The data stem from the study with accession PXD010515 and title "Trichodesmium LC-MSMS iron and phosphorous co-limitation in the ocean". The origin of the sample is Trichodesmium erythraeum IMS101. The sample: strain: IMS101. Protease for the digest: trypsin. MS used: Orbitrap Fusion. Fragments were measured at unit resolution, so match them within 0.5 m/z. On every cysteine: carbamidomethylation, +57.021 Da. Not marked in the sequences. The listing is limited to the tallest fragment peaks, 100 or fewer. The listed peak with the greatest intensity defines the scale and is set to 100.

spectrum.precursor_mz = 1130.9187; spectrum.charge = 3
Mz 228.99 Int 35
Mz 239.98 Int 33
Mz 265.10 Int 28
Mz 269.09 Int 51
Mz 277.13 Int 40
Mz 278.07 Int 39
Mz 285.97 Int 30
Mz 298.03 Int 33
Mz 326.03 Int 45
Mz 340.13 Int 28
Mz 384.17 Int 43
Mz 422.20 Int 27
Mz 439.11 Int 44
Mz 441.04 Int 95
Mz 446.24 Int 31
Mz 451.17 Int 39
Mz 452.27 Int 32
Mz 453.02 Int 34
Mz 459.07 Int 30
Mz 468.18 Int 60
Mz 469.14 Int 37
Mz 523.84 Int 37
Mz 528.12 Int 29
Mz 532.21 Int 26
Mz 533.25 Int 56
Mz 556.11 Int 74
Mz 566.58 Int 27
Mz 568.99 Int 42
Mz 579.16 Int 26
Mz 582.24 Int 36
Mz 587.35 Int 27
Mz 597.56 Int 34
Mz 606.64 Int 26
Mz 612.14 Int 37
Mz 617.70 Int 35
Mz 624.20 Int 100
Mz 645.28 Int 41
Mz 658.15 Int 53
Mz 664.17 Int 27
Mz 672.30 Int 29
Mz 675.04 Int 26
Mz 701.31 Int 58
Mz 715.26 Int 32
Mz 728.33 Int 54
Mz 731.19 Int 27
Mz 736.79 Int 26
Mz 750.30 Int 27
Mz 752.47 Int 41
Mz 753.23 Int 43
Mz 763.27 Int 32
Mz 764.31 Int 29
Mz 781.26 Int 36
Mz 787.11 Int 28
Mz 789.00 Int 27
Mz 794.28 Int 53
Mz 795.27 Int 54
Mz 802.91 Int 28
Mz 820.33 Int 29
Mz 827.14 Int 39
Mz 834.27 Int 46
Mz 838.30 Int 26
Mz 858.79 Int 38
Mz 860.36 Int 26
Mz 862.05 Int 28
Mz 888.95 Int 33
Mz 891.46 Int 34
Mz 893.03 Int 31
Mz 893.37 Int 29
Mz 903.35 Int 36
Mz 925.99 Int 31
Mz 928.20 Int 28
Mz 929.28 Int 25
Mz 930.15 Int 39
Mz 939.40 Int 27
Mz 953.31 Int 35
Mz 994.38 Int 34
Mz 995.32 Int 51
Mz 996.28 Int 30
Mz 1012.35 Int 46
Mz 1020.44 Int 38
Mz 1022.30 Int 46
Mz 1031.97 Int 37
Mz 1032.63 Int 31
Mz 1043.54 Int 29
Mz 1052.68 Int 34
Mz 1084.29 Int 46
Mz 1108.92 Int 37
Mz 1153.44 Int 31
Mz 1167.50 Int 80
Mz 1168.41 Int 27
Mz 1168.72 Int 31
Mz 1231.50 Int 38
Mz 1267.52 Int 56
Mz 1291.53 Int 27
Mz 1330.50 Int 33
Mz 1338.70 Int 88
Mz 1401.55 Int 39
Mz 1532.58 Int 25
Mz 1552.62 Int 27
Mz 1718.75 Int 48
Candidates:
- EKLPPTQAEPLSPYGPGNLAVFEYFLPM[Oxidation]IR: 90%
Source protein: Heavy-metal chelation domain-containing protein (Tery_4584, Q10W14); Residues: 99-128; Taxon: Trichodesmium erythraeum; Residues the ladder does not order: E1-P4, P5-Q7, A8-E9, P10-S12, P13-N18, E23-F25, P27-M28, I29-R30
Peak identities: 468.18: b4, 532.21: y4, 645.28: y5, 794.28: b7, 939.40: b18 2+, 994.38: b9, 995.32: b19 2+, 1084.29: y8, 1231.50: y9, 1291.53: b12, 1330.50: y10, 1401.55: y11, 1552.62: b28 2+